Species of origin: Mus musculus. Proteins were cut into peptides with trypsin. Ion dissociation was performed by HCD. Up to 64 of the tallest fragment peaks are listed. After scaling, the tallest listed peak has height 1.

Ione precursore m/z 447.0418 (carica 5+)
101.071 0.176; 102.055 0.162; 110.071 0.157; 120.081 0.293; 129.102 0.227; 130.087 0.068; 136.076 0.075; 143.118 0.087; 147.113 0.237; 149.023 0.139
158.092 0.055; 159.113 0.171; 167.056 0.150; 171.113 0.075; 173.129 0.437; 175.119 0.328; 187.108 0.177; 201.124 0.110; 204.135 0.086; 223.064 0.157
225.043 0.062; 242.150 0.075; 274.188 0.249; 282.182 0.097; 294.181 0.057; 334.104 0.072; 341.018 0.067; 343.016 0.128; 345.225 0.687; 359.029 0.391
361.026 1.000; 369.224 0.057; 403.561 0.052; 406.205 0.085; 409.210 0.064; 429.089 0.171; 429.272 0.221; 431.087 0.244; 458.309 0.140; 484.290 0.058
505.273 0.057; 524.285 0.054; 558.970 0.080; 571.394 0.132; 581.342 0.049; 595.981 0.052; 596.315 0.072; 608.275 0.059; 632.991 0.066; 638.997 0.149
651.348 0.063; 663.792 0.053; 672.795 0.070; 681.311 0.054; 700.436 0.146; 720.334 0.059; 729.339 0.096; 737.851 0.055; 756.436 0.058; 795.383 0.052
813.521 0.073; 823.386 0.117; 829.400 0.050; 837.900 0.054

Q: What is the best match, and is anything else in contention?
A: VSIQESQDHKEHLELLAVR
Match confidence: 99%
Also possible: none

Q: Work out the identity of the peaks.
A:
101.071: imm(Q)
102.055: imm(E)
110.071: imm(H)
158.092: y1-NH3
159.113: a2
175.119: y1
187.108: b2
274.188: y2
282.182: b3-H2O
345.225: y3
458.309: y4
558.970: y14^3
571.394: y5
700.436: y6
813.521: y7

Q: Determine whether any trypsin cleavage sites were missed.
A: Total missed: 1 (after K10).

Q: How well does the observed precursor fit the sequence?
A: The theoretical m/z is 447.0414, which gives an error of +0.9 ppm.

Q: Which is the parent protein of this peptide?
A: Roundabout homolog 4 (Robo4, Q8C310), residues 224 to 242.